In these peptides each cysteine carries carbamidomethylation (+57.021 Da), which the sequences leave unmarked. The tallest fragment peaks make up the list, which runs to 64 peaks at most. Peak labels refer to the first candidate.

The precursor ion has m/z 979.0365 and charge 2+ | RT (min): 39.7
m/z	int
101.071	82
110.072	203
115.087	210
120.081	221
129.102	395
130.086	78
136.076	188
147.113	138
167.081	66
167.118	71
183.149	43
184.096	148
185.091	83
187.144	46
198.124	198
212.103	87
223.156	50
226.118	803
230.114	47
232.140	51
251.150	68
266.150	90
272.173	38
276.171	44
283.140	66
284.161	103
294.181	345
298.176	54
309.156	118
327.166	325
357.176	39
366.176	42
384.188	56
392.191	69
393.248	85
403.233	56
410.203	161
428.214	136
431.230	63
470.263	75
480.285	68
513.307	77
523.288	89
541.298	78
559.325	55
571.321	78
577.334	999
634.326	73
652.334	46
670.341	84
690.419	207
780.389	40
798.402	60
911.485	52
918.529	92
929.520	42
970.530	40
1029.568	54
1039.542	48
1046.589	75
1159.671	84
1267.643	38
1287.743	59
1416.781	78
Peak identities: 147.113: y1 | 294.181: y2 | 393.248: y3 | 480.285: y4 | 577.334: y5 | 690.419: y6 | 918.529: y7 | 1046.589: y8 | 1159.671: y9 | 1416.781: y11 | 226.118: b2 | 327.166: b3 | 428.214: b4 | 541.298: b5 | 670.341: b6 | 798.402: b7 | 911.485: b8 | 1039.542: b9 | 1267.643: b10 | 634.326: b10++ | 129.102: y1-H2O | 130.086: y1-NH3 | 276.171: y2-H2O | 559.325: y5-H2O | 1029.568: y8-NH3 | 309.156: b3-H2O | 410.203: b4-H2O | 523.288: b5-H2O | 652.334: b6-H2O | 780.389: b7-H2O | 198.124: a2 | 513.307: a5 | 970.530: prec-NH3++ | 167.081: internal PS-H2O | 185.091: internal PS | 212.103: internal QT-H2O | 230.114: internal QT | 266.150: internal PSV-H2O | 284.161: internal PSV | 298.176: internal LPS | 357.176: internal QK(+100.02) | 431.230: internal PSVF | 470.263: internal LQK(+100.02) | 101.071: immonium Q | 120.081: immonium F
Possible sequences:
1) PQTTLEQLQK(+100.02)LPSVFK | 0.90
Mods: succinylation on K10
Calculated monoisotopic mass: 1956.0568 Da
Intensity explained: 80%
Backbone bonds with an ion: 14 of 15
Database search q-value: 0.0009
Protein match: 3-ketoacyl-CoA thiolase, mitochondrial (Acaa2, Q8BWT1)
Residues: 225-240
Organism: Mus musculus
Order not fixed by the main ion series: P1-Q2

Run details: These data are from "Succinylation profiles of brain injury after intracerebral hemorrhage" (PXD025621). Species: Mus musculus. Digested with trypsin. MS instrument: Q Exactive HF | fragmentation: HCD.